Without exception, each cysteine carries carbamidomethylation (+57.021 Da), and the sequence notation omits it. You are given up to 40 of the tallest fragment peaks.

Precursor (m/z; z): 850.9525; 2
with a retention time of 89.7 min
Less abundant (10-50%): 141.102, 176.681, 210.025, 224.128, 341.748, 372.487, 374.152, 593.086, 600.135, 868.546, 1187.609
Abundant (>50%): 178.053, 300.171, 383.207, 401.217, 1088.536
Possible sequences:
#1 LWTLVGEEAREQAAK, probability 0.90
Formula: C75H121N21O24 | Theoretical neutral mass: 1699.8893 Da | Mass error: +0.7 ppm | Matched intensity: 49% | Organism: Chlamydomonas reinhardtii
Annotation: 1088.536 y10+, 1187.609 y11+, 300.171 b2+, 401.217 b3+, 383.207 b3-H2O+

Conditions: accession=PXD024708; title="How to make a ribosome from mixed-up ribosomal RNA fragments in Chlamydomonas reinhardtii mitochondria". Derived from Chlamydomonas reinhardtii. The study characterises the mitochondrial ribosome of the green alga Chlamydomonas reinhardtii by biochemistry, cryo-EM, cryo-ET and amiRNA knockdowns. Mitoribosomes were isolated from purified mitochondria by sucrose density gradients, and gradient fractions were analysed by nanoLC-MS/MS to identify their protein composition. Only one run is deposited here. Enzyme: trypsin. The measurements were made on Q Exactive.